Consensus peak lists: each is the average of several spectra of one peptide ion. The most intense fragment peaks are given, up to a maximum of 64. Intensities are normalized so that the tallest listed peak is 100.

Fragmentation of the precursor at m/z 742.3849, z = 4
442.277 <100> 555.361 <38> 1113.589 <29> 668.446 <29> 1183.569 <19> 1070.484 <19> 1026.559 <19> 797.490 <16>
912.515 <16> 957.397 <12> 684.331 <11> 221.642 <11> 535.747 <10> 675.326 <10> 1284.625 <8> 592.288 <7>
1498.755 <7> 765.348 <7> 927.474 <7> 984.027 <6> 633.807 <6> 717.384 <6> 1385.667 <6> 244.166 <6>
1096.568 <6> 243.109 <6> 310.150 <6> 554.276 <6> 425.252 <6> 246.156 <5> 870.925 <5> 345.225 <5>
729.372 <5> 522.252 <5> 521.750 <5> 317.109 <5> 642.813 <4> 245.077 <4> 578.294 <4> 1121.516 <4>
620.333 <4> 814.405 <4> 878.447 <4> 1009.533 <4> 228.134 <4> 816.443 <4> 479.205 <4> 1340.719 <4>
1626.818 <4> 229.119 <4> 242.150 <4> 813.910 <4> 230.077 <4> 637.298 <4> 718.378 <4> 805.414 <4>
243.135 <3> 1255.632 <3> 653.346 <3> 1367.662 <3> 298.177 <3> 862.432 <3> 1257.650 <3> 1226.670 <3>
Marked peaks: 246.16 y2 | 345.23 y3 | 442.28 y4 | 221.64 y4++ | 555.36 y5 | 668.45 y6 | 797.49 y7 | 912.52 y8 | 1026.56 y9 | 1113.59 y10 | 1226.67 y11 | 1340.72 y12 | 243.11 b3 | 957.40 b9 | 479.21 b9++ | 1070.48 b10 | 535.75 b10++ | 1183.57 b11 | 592.29 b11++ | 1284.63 b12 | 642.81 b12++ | 1385.67 b13 | 1498.76 b14 | 1626.82 b15 | 813.91 b15++ | 870.93 b16++ | 927.47 b17++ | 425.25 y4-NH3 | 1009.53 y9-NH3 | 1096.57 y10-NH3 | 633.81 b12-H2O++ | 1367.66 b13-H2O | 684.33 b13-H2O++ | 228.13 internal NL | 230.08 internal ND | 242.15 internal LQ | 243.14 internal EL | 245.08 internal DE | 317.11 internal SND | 814.41 b15++ 13C
Matches:
  AGNDAN(+0.98)RQELLTTLQNLSNDELLPVAR [80%]
  AGN(+0.98)DANRQELLTTLQNLSNDELLPVAR [15%]
Protein: Phosphoenolpyruvate carboxylase (ppc, P00864)
Protein positions: 47-73
Organism: Escherichia coli

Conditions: Taxonomy: Escherichia coli. Fragmentation = HCD.